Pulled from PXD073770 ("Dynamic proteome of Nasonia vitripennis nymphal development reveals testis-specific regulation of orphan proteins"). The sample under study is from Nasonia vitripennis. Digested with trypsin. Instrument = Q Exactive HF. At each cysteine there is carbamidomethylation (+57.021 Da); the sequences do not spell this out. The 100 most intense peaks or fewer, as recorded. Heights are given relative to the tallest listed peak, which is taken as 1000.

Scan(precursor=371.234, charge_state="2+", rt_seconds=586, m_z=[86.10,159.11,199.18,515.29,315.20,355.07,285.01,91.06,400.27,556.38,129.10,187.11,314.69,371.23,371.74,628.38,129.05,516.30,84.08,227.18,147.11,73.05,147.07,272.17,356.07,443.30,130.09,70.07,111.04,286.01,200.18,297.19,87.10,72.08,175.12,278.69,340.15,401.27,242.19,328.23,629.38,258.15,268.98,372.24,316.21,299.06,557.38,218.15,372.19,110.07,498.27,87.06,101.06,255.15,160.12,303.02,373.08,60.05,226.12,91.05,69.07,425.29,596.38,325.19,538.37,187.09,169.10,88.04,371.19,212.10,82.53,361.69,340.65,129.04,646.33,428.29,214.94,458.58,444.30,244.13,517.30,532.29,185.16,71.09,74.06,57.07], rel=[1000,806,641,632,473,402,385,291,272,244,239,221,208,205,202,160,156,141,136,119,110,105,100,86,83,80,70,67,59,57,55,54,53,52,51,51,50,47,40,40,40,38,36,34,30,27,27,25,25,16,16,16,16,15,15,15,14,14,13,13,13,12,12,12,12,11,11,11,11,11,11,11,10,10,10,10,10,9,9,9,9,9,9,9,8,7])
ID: LLSVGPR (70%)
Observed mass: 740.453 Da
Annotation:
| m/z | ion |
|---|---|
| 175.12 | y1 |
| 272.17 | y2 |
| 515.29 | y5 |
| 258.15 | y5 2+ |
| 628.38 | y6 |
| 314.69 | y6 2+ |
| 227.18 | b2 |
| 255.15 | y2-NH3 |
| 498.27 | y5-NH3 |
| 199.18 | a2 |
| 371.23 | parent 2+ |
| 226.12 | internal SVG-H2O |
| 244.13 | internal SVG |
| 60.05 | imm. S |
| 70.07 | imm. P |
| 72.08 | imm. V |
| 86.10 | imm. L/I |
| 87.10 | imm. L/I M+1 |
| 200.18 | a2 M+1 |
| 516.30 | y5 M+1 |
| 517.30 | y5 M+2 |
| 629.38 | y6 M+1 |